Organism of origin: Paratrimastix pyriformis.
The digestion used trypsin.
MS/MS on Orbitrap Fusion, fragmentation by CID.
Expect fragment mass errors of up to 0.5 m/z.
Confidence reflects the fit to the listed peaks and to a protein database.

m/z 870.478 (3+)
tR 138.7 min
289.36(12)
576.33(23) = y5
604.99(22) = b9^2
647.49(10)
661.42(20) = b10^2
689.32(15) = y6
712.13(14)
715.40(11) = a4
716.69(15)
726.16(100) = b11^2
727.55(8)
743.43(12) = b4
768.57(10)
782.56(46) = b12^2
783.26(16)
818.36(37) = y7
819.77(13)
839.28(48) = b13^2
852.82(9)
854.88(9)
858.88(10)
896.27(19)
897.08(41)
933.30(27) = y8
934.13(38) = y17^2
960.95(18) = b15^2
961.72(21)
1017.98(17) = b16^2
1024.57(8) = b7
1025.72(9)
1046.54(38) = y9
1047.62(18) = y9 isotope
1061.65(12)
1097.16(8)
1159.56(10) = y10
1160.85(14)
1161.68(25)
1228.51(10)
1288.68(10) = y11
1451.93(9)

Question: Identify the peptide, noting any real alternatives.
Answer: (tmt)-FRPIPPSPSLEILDELSAENR, 99%

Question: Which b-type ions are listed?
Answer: b4, b7, b9, b10, b11, b12, b13, b15 and b16.

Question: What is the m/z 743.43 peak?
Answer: That's b4 at m/z 743.43, in other words the first 4 residues (FRPI), charge 1+.

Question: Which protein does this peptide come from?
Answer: Uncharacterized protein (PAPYR_3986, A0ABQ8UN84), residues 106 to 126.